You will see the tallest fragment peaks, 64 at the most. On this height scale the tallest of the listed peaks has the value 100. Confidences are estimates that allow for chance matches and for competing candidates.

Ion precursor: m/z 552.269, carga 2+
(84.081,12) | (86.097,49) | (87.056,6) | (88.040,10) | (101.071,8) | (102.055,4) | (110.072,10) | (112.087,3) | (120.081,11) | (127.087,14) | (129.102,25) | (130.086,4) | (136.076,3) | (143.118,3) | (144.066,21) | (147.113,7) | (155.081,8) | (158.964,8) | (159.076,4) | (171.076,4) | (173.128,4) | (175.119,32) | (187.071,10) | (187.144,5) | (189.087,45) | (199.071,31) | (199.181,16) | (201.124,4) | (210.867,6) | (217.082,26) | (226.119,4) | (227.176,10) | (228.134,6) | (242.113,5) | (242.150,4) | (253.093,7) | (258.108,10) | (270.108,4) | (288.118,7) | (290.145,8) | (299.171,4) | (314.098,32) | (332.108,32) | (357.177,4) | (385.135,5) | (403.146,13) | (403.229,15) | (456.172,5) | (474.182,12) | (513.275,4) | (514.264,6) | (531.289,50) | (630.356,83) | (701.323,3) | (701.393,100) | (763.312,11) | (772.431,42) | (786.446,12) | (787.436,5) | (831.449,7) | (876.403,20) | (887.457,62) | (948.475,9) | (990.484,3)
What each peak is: 175.119: y1 +R, 290.145: y2 +D, 403.229: y3 +L, 531.289: y4 +Q, 630.356: y5 +V, 701.393: y6 +A, 772.431: y7 +A, 887.457: y8 +D, 217.082: b2 +DT, 332.108: b3 +D, 403.146: b4 +A, 474.182: b5 +A, 513.275: y4-H2O, 514.264: y4-NH3, 199.071: b2-H2O, 314.098: b3-H2O, 385.135: b4-H2O, 456.172: b5-H2O, 88.040: a1, 189.087: a2, 159.076: internal DA-CO, 187.071: internal DA, 228.134: internal VQ, 242.150: internal QL, 258.108: internal DAA, 270.108: internal TDA-H2O, 288.118: internal TDA, 299.171: internal AVQ, 357.177: internal QLD, 86.097: Imm-L/I, 101.071: Imm-Q, 112.087: Imm-R-NH3
Candidates, best first:
* DTDAAVQLDR	0.99
Elemental formula: C44H74N14O19; Calculated monoisotopic mass: 1102.5255 Da; Protein match: Putative Surface associated S-layer protein (NCAV_0187, A0A2K5AP30); Residues: 185-194; Taxon: Candidatus Nitrosocaldus; Cleavage: one end was not made by the enzyme; Residues whose order the peaks leave open: D1-T2

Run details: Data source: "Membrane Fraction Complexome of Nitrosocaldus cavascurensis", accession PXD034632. In terms of species, the sample is from Candidatus Nitrosocaldus cavascurensis. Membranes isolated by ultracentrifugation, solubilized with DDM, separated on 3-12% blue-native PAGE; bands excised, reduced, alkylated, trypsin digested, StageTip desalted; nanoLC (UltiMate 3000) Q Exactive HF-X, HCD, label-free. Experimental condition: material: cell membrane fraction; medium: freshwater medium with 1 mM ammonium chloride and 1 mM pyruvate; setting: bioreactor batch culture at 68 °C, pH 7.0; extract: n-dodecyl-beta-D-maltoside solubilized membrane proteins, blue-native PAGE gel bands. Enzyme used for proteolysis: trypsin. The peak lists were processed by MaxQuant, which moves fragments of known charge to their 1+ m/z.